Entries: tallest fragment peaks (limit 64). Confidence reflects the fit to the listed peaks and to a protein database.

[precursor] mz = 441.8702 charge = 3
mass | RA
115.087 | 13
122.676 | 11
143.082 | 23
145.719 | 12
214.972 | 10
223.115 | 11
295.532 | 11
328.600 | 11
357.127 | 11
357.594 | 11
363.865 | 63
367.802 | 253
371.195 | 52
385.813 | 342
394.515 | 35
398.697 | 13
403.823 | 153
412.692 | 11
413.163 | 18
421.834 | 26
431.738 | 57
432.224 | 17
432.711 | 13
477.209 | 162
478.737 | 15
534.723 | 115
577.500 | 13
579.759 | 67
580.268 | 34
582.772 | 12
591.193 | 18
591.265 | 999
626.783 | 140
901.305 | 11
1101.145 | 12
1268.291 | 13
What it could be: {"AALDERYHSDF": 0.99}
Calculated mass: 1322.5891 Da
Error: -0.3 ppm
Bond coverage: 7 of 10
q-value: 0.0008
Measured neutral mass: 1322.589 Da
Residues the ladder does not order: R6-H8, S9-D10
Labelled peaks:
a2	115.087
b2	143.082
b4	371.195
y9(3+)	394.515
y6(2+)	412.692
y7(2+)	477.209
b8(2+)	478.737
y8(2+)	534.723
b10(2+)	579.759
y9(2+)	591.265
y10(2+)	626.783

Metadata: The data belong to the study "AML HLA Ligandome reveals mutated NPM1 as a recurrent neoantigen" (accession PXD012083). In terms of species, the sample is from Homo sapiens. Experimental condition: material: peripheral blood mononuclear cells; clinical group: acute myeloid leukemia; extract: HLA-bound peptides (immunoprecipitation). The peptides were measured without protease digestion. Fragmentation = CID.